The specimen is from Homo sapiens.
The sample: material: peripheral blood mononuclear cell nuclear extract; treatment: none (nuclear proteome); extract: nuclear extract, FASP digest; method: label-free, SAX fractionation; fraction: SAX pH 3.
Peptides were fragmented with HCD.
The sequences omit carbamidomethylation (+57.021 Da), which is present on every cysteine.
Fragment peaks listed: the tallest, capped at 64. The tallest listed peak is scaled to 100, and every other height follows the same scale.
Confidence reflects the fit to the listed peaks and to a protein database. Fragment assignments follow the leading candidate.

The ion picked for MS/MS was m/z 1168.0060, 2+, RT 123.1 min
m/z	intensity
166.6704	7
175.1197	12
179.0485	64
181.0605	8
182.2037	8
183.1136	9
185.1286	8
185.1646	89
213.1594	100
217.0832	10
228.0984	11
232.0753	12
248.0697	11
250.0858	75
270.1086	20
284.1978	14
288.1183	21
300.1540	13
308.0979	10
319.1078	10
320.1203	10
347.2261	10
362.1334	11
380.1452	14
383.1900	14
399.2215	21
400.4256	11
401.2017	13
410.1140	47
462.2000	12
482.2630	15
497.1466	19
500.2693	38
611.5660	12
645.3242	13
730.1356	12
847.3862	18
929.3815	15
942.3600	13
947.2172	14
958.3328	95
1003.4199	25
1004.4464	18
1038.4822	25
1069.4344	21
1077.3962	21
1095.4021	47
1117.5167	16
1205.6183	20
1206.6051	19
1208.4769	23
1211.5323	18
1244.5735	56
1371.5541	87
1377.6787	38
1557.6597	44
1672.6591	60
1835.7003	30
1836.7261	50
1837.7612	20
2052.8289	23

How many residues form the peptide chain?
Its length is 20 residues.

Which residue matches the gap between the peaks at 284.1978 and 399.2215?
Peak-to-peak difference 115.0237; matches aspartate (D), residue mass 115.0269.

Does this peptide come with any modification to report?
Modifications to report: none.

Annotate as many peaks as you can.
179.0485 is y(1), 185.1286 is int. LA, 185.1646 is a(2), 213.1594 is b(2), 217.0832 is int. DT, 232.0753 is y(2)-H2O, 248.0697 is int. SC, 250.0858 is y(2), 270.1086 is int. ADT-H2O, 284.1978 is b(3), 288.1183 is int. ADT, 300.1540 is int. LAD, 319.1078 is int. SCA, 362.1334 is int. DTY-H2O, 380.1452 is int. DTY, 399.2215 is b(4), 401.2017 is int. LADT, 410.1140 is y(3), 462.2000 is int. PNSY, 482.2630 is b(5)-H2O, 497.1466 is y(4), 500.2693 is b(5), 645.3242 is b(6)-H2O, 847.3862 is b(8)-H2O, 958.3328 is y(8), 1077.3962 is y(9)-H2O, 1095.4021 is y(9), 1208.4769 is y(10), 1371.5541 is y(11), 1377.6787 is b(12), 1557.6597 is y(13), 1672.6591 is y(14), 1835.7003 is y(15)

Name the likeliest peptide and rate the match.
VLADTYDSVYLHPNSYSCAC
Match confidence: almost certain, 99%

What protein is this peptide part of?
Protein deacetylase HDAC6 (HDAC6, Q9UBN7), residues 166 to 185.